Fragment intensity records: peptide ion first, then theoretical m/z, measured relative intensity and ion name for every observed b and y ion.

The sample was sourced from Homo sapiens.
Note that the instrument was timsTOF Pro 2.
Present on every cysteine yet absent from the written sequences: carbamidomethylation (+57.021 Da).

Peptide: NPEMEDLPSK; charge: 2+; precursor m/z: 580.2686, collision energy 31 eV
[212.10,19] = b2
[234.14,16] = y2
[331.20,100] = y3
[341.15,66] = b3
[444.28,37] = y4
[472.19,49] = b4
[559.31,72] = y5
[601.23,10] = b5
[688.35,71] = y6
[716.26,39] = b6
[819.39,94] = y7
[829.34,41] = b7
[948.43,34] = y8
[1045.49,29] = y9

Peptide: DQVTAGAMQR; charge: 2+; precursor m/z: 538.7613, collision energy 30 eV
[244.09,26] = b2
[303.18,21] = y2
[343.16,26] = b3
[434.22,4] = y3
[444.21,17] = b4
[505.26,21] = y4
[515.25,15] = b5
[562.28,18] = y5
[633.31,63] = y6
[643.30,11] = b7
[734.36,100] = y7
[833.43,58] = y8

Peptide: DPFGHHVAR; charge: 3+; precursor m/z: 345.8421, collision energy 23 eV
[241.65,100] = y4++
[246.16,39] = y2
[310.17,76] = y5++
[338.69,89] = y6++
[345.22,27] = y3
[412.22,84] = y7++
[460.75,63] = y8++
[482.28,99] = y4
[676.36,45] = y6
[823.43,22] = y7

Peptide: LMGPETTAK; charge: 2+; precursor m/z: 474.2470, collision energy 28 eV
[319.20,11] = y3
[420.25,14] = y4
[549.29,3] = y5
[646.34,14] = y6
[703.36,100] = y7
[834.40,30] = y8